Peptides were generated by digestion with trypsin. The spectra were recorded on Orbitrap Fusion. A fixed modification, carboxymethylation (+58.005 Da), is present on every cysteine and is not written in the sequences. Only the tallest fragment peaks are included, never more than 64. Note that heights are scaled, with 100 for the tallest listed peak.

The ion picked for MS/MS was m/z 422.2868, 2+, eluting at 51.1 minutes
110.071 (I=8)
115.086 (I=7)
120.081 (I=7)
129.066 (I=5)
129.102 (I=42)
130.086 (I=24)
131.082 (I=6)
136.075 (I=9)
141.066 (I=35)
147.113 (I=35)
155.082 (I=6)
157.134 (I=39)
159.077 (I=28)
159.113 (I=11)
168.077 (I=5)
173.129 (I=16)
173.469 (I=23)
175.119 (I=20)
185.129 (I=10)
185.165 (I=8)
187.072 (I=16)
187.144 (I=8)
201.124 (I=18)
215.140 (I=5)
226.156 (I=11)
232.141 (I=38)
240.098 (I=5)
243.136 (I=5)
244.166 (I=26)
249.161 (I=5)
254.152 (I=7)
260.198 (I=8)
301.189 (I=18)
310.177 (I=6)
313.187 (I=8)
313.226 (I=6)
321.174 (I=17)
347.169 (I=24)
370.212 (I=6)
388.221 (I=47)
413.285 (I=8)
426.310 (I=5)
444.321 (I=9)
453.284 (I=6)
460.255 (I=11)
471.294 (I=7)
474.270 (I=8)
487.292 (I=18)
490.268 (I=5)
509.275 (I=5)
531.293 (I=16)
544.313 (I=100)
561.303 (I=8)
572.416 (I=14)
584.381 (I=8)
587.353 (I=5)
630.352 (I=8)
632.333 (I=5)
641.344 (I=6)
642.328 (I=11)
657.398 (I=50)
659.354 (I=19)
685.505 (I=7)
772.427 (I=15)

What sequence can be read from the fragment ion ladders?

The neutral mass of the precursor (m/z 422.2868, 2+) is 842.559 Da.

y-ion ladder, read starting at the C-terminus, from H2O plus a proton (19.018):
y1 147.113: +128.095 = K
y2 260.198: +113.085 = L/I
y4 444.321: +184.123 = a gap that fits A + L/I (order open)
y5 572.416: +128.095 = K
y6 685.505: +113.089 = L/I
From the end of the y ladder to the whole peptide (MH+): 158.06 = a gap that fits A + S, or G + T (order open)

b series, read from the N-terminus, beginning at a proton (1.007):
b2 159.077: +158.070 = a gap that fits A + S, or G + T (order open)
b(n) 471.294: +312.217 = maybe R + R
b(n) 584.381: +113.087 = L/I
MH+ - H2O - last b ion: 241.17 = a gap that fits K + L/I (order open)

b 471.294 plus y 444.321 differs from the neutral mass plus two protons by 71.04 = A

These steps get as far as {158.070}LKALLK, leaving the gaps open. Any L could be I.

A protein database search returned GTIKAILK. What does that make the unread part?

158.070 Da is GT, whose residues add up to 158.069.
Its calculated mass is 842.559 Da, and the precursor gives 842.559.

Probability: 0.99
Peaks accounted for:
y1-H2O: 129.102
y1-NH3: 130.086
a2: 131.082
b2-H2O: 141.066
y1: 147.113
b2: 159.077
a3: 244.166
b3-H2O: 254.152
y2: 260.198
internal IKA: 313.226
precursor-H2O 2+: 413.285
y4-H2O: 426.310
y4: 444.321
b5-H2O: 453.284
b5: 471.294
y5: 572.416
b6: 584.381
y6: 685.505